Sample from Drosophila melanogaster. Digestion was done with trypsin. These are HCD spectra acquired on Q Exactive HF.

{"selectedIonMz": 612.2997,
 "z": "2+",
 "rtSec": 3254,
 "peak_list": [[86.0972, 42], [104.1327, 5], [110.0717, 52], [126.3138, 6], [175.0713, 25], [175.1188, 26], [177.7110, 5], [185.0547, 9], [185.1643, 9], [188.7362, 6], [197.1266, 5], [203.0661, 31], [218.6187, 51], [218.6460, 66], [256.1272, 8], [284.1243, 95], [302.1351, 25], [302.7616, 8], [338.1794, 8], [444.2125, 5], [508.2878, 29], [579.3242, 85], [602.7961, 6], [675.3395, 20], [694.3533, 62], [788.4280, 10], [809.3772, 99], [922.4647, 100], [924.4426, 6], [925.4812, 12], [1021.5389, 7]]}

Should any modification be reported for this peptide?
No, none.

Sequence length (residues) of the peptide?
11 residues.

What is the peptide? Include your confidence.
- DSVLDDAGLYR, near certain

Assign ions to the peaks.
imm(L/I) 86.0972
a2 175.0713
y1 175.1188
b2-H2O 185.0547
b2 203.0661
b3-H2O 284.1243
b3 302.1351
y2 338.1794
y4 508.2878
y5 579.3242
y6 694.3533
y7 809.3772
y8 922.4647
y9 1021.5389

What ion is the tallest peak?
You are looking at y8 at m/z 922.4647, which corresponds to the last 8 residues (LDDAGLYR), charge 1+.

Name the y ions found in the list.
y1, y2, y4, y5, y6, y7, y8 and y9.